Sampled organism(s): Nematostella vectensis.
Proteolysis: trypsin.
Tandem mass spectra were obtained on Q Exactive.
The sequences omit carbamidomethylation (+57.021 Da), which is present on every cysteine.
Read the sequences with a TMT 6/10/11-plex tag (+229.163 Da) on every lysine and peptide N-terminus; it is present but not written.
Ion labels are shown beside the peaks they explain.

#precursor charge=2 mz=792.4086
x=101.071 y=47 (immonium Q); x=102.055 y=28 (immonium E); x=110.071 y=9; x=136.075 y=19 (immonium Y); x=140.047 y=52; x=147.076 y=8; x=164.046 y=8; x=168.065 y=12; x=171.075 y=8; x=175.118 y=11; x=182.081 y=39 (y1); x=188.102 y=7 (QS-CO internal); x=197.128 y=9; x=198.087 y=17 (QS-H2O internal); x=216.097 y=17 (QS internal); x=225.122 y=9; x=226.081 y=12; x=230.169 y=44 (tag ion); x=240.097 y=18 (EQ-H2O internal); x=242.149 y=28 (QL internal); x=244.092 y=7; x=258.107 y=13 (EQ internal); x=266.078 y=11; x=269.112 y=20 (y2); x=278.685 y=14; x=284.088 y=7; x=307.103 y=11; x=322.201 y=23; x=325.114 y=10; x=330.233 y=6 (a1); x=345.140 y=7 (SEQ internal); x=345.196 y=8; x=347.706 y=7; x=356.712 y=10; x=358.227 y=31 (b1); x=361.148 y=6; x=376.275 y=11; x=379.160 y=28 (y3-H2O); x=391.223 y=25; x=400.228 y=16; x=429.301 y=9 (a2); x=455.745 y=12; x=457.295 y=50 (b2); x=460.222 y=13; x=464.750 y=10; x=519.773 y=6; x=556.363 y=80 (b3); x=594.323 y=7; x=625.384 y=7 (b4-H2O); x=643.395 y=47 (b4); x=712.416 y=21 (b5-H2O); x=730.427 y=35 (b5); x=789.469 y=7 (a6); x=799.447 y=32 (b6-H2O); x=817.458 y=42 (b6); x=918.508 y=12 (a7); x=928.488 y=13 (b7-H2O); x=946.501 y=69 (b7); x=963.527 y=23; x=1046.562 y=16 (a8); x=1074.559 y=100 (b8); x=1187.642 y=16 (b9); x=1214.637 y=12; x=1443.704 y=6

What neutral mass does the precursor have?
1582.803 Da. Working: subtract the proton mass 1.00728 from the m/z, then multiply by 2.

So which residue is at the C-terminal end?
Tyrosine [Y].

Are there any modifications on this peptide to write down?
No modifications to list.

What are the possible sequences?
QVVSSSEQLQSY, secure, 99%